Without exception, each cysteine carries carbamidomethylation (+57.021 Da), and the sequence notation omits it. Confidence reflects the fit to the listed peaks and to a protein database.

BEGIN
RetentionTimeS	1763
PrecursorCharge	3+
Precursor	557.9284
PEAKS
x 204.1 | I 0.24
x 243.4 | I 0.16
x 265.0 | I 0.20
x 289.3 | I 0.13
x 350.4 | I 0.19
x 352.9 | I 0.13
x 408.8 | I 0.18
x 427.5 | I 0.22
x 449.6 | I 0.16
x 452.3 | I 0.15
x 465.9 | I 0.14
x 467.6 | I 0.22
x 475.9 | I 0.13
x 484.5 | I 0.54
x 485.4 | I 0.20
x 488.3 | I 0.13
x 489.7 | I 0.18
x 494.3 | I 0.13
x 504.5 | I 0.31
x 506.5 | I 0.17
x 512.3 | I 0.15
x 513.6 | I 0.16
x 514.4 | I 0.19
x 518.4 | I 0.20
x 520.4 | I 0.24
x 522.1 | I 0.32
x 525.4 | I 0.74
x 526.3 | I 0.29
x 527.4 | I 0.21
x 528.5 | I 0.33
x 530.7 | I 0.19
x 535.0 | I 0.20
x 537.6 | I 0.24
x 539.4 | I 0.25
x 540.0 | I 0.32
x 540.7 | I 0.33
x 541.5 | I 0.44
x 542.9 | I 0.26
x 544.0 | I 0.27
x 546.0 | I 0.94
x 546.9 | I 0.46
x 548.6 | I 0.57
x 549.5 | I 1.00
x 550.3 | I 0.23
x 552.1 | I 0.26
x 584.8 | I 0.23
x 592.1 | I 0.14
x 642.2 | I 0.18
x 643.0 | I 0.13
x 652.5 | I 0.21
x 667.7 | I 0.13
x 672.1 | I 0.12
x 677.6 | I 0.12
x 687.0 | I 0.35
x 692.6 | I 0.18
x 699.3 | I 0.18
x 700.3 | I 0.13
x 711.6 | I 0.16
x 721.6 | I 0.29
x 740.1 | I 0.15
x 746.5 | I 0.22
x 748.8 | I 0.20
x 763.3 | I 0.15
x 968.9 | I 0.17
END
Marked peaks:
289.3 y3 +GGR
504.5 y5 +NT
352.9 y7(2+) +AE
549.5 y10(2+) +YDD
427.5 b7(2+)
484.5 b8(2+) +D
584.8 b10(2+) +AE
692.6 b12(2+) +NT
520.4 b9(2+) or y14(3+)
552.1 precursor-H2O(3+)
Best hit: LVHQPYDDAENTGGR (95%)
PTMs: none
Calculated monoisotopic mass: 1670.7649 Da
Matched intensity: 20%
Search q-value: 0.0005
Protein match: Protein LTV1 homolog (Tb03.28C22.280, Q57WD1)
Residues: 13-27
Taxon: Trypanosoma brucei
Residues whose order the peaks leave open: L1-P5, Y6-D7, A9-E10, N11-T12, G13-R15

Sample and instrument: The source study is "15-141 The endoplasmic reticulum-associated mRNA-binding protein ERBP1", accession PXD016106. The material is from Trypanosoma brucei. The sample: material: bloodstream-form cells, affinity-purified protein complexes; extract: tandem affinity purification eluate. Protein digestion was performed with trypsin. Acquisition: CID on LTQ Orbitrap. MS2 resolution: low (0.5 m/z tolerance).